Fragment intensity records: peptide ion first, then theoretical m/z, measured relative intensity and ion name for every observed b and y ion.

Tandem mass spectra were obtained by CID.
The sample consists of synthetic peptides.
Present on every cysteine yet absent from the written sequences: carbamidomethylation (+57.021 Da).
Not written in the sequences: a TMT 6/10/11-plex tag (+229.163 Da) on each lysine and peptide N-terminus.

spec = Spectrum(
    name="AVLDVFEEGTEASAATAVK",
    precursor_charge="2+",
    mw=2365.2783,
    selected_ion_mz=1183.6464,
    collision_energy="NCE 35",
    mass_to_charge=np.array([376.2757,400.2757,475.3441,513.3598,546.3813,628.3867,647.4290,718.4661,727.4551,789.5032,874.5236,876.5352,947.5723,1003.5662,1076.6149,1132.6088,1189.6302,1234.6841,1290.6779,1363.7267,1419.7205,1490.7576,1492.7693,1577.7897,1639.8376,1648.8268,1719.8639,1738.9060,1820.9115,1853.9330,1891.9486,1967.0171,1991.0171]),
    h=np.array([18,15,12,14,14,100,18,20,41,16,31,27,44,43,19,51,6,49,14,28,25,18,23,8,32,7,9,31,5,11,3,7,10]),
    label=["y1","b2","y2","b3","y3","b4","y4","y5","b5","y6","b6","y7","y8","b7","y9","b8","b9","y11","b10","y12","b11","b12","y13","b13","y14","b14","b15","y15","b16","y16","b17","y17","b18"]
)

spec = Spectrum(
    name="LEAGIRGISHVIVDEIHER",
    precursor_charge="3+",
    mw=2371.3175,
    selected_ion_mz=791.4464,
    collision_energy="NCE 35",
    mass_to_charge=np.array([343.2543,399.6907,435.2740,441.2205,463.7847,472.2969,505.7669,520.3267,543.3340,554.3045,555.3011,563.8427,600.3555,623.8306,632.3722,667.3466,681.9064,683.3471,713.4395,723.8886,738.4484,752.3994,798.3741,830.4499,845.4961,869.5406,886.9919,897.4424,910.0174,915.5027,926.5621,951.0212,966.5594,1010.5266,1015.5425,1035.0889,1039.6461,1099.6102,1109.5950,1126.6782,1246.6538,1263.7371,1333.6859,1362.8055,1503.7914,1689.9849]),
    h=np.array([19,3,10,6,10,26,6,6,10,35,16,19,13,19,45,19,65,100,16,13,68,19,6,6,100,16,6,19,39,10,3,58,35,45,26,16,6,74,87,3,6,3,3,3,3,3]),
    label=["b1","y6 2+","b6 2+","y3","b7 2+","b2","y8 2+","b8 2+","b3","y4","y9 2+","b9 2+","b4","y10 2+","b10 2+","y11 2+","b11 2+","y5","b5","y12 2+","b12 2+","y13 2+","y6","y14 2+","b14 2+","b6","y15 2+","y7","b15 2+","y16 2+","b7","y17 2+","b16 2+","y8","y18 2+","b17 2+","b8","b18 2+","y9","b9","y10","b10","y11","b11","y13","b14"]
)

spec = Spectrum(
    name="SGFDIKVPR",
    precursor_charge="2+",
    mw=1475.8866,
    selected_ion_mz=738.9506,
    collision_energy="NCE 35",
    mass_to_charge=np.array([272.1717,317.2022,371.2401,374.2237,421.2947,478.8082,521.2921,552.3423,553.8342,580.8531,603.3683,636.3190,651.8947,728.4980,749.4031,841.5821,956.6090,1103.6775,1106.6610,1160.6989,1205.7294,1302.7822]),
    h=np.array([5,4,2,4,19,2,6,1,15,3,14,100,11,6,3,95,7,3,8,8,10,7]),
    label=["y2","b1","y3","b2","y5 2+","y6 2+","b3","y7 2+","b6 2+","y8 2+","b7 2+","b4","b8 2+","y4","b5","y5","y6","y7","b6","y8","b7","b8"]
)

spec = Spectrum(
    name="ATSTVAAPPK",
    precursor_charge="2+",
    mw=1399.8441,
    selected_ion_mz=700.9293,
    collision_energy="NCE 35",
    mass_to_charge=np.array([301.2073,376.2757,402.2550,473.3285,489.2870,570.3813,590.3347,641.4184,689.4031,712.4555,760.4402,811.5239,831.4774,912.5716,928.5301,999.6036,1100.6512]),
    h=np.array([5,34,5,13,5,100,26,23,20,15,40,9,85,4,2,4,5]),
    label=["b1","y1","b2","y2","b3","y3","b4","y4","b5","y5","b6","y6","b7","y7","b8","y8","y9"]
)

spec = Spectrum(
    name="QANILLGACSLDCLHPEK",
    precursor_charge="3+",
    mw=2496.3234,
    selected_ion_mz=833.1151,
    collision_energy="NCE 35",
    mass_to_charge=np.array([301.6892,358.2288,370.2186,376.2757,426.7607,429.2659,505.3183,506.7760,543.3088,564.2895,602.3711,620.8315,656.3929,664.3475,739.4300,744.3629,769.4769,779.8814,808.3922,852.5141,864.9341,882.5610,921.4762,939.5825,948.4871,978.0182,997.0135,1010.6196,1012.5447,1035.0397,1061.5348,1070.5582,1127.5717,1170.6503,1240.6558,1257.6823,1327.6877,1370.7664,1485.7933,1487.7184,1615.7770,1645.8240,1758.9080]),
    h=np.array([1,3,6,19,1,3,12,11,7,2,100,2,15,4,15,4,22,3,9,3,3,24,6,9,46,2,1,12,6,1,6,5,7,14,3,2,2,2,7,3,1,2,7]),
    label=["y3 2+","b1","y4 2+","y1","y5 2+","b2","y2","y6 2+","b3","y7 2+","y3","y8 2+","b4","y9 2+","y4","y10 2+","b5","y11 2+","y12 2+","y5","y13 2+","b6","y14 2+","b7","b15 2+","y15 2+","b16 2+","b8","y6","y16 2+","b17 2+","y17 2+","y7","b9","y8","b10","y9","b11","b12","y10","y12","b13","b14"]
)

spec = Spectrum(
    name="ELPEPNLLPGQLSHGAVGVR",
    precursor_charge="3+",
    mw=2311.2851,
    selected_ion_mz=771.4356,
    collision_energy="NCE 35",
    mass_to_charge=np.array([331.2088,348.2010,359.2128,430.2773,448.2591,472.2969,501.3144,512.2883,540.7991,558.3358,569.3496,589.3254,645.8675,695.3947,698.3922,702.4095,759.4310,782.4268,807.9573,877.9855,895.5108,906.4963,909.4879,921.0051,942.0148,977.5471,991.5491,1020.0598,1022.5720,1023.5694,1069.5940,1080.5908,1135.6560,1177.6437,1290.7277]),
    h=np.array([3,1,3,2,1,14,2,36,3,12,1,100,11,9,51,2,1,15,9,2,8,2,32,5,4,3,4,2,21,11,6,5,44,83,3]),
    label=["y3","y7 2+","b1","y4","y9 2+","b2","y5","y10 2+","y11 2+","y6","b3","y12 2+","y13 2+","y7","b4","y14 2+","y15 2+","y8","y16 2+","b14 2+","y9","b15 2+","b6","y18 2+","b16 2+","y19 2+","b17 2+","b18 2+","b7","y10","b19 2+","y11","b8","y12","y13"]
)

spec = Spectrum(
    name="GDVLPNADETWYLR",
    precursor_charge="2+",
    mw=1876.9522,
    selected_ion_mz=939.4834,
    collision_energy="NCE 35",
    mass_to_charge=np.array([287.1917,402.2186,451.2664,501.2870,527.2536,614.3711,637.3456,711.4238,738.3933,825.4668,867.4359,896.5039,982.4629,1011.5308,1053.5000,1140.5735,1167.5430,1241.6211,1264.5957,1377.6797,1427.7004,1476.7482,1590.7638,1591.7751,1703.8478]),
    h=np.array([2,65,3,43,2,65,3,2,22,6,62,6,5,43,5,13,4,7,100,21,4,31,4,6,7]),
    label=["b1","b2","y3","b3","y8 2+","b4","y4","b5","y5","b6","y6","b7","y7","b8","y8","b9","y9","b10","y10","y11","b11","y12","b12","y13","b13"]
)

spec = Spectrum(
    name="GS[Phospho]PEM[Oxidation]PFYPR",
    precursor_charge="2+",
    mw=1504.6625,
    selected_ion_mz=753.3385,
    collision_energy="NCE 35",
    mass_to_charge=np.array([272.1717,287.1917,435.2350,454.1900,582.3035,679.3562,680.2854,826.3916,827.3208,955.4342,1052.4869,1071.4420,1234.5052,1331.5581]),
    h=np.array([5,7,5,39,6,50,36,20,32,1,100,3,10,2]),
    label=["y2","b1","y3","b2","y4","y5","b4","y6","b5","y7","y8","b7","b8","b9"]
)

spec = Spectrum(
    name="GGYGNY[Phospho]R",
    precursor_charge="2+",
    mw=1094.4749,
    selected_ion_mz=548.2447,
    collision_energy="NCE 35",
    mass_to_charge=np.array([175.1190,287.1917,295.1101,344.2131,376.6418,405.1525,418.1486,507.2765,532.1915,564.2979,589.2130,678.3409,752.2763,809.2978,921.3705]),
    h=np.array([32,29,1,22,23,5,23,100,41,39,35,59,27,22,64]),
    label=["y1","b1","y4 2+","b2","y5 2+","y6 2+","y2","b3","y3","b4","y4","b5","y5","y6","b6"]
)

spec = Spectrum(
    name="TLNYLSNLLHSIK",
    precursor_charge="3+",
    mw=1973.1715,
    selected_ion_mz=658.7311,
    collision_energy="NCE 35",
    mass_to_charge=np.array([288.6996,331.2179,357.2290,376.2757,413.7710,444.3019,470.3131,489.3598,527.3345,558.3448,570.8505,576.3918,627.3926,699.9008,708.9243,713.4507,721.4082,743.4168,765.9457,799.9588,822.4877,826.5348,834.4922,921.5243,939.6189,1035.5673,1148.6512,1261.7354]),
    h=np.array([1,3,31,33,4,4,8,33,3,15,8,100,8,34,2,70,25,32,2,4,5,19,15,5,2,20,18,31]),
    label=["y3 2+","b1","y4 2+","y1","y5 2+","b2","y6 2+","y2","y7 2+","b3","y8 2+","y3","y9 2+","b10 2+","y10 2+","y4","b4","b11 2+","y11 2+","b12 2+","y12 2+","y5","b5","b6","y6","b7","b8","b9"]
)

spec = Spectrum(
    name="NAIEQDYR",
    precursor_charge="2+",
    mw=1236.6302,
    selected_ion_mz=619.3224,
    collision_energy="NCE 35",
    mass_to_charge=np.array([338.1823,344.2131,415.2502,528.3343,581.2678,657.3769,710.3104,785.4355,823.3945,894.4316,900.4624,1063.5258]),
    h=np.array([94,3,4,7,5,10,2,3,2,2,100,2]),
    label=["y2","b1","b2","b3","y4","b4","y5","b5","y6","y7","b6","b7"]
)

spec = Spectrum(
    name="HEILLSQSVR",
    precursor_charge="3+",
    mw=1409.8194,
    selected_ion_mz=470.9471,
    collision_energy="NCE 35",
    mass_to_charge=np.array([175.1190,245.1426,248.6395,274.1874,288.6586,305.1815,345.2007,361.2194,367.2291,401.7427,418.2656,458.2847,489.2780,496.2717,522.8060,525.8109,569.3269,576.3100,609.3558,689.3940,722.4398,802.4781,835.5239]),
    h=np.array([3,1,12,4,6,46,14,100,7,14,32,4,23,16,1,8,7,86,47,46,36,17,5]),
    label=["y1","y4 2+","b2 2+","y2","y5 2+","b3 2+","y6 2+","y3","b1","y7 2+","b5 2+","y8 2+","y4","b2","y9 2+","b7 2+","b8 2+","y5","b3","y6","b4","y7","b5"]
)

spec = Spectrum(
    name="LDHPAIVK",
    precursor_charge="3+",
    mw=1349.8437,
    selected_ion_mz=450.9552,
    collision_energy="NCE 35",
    mass_to_charge=np.array([376.2757,378.7627,382.2186,438.7607,458.2812,475.3441,488.2949,588.4282,595.3401,659.4653,756.5181]),
    h=np.array([18,84,100,29,12,69,8,69,82,12,3]),
    label=["y1","y5 2+","b5 2+","b6 2+","b2","y2","b7 2+","y3","b3","y4","y5"]
)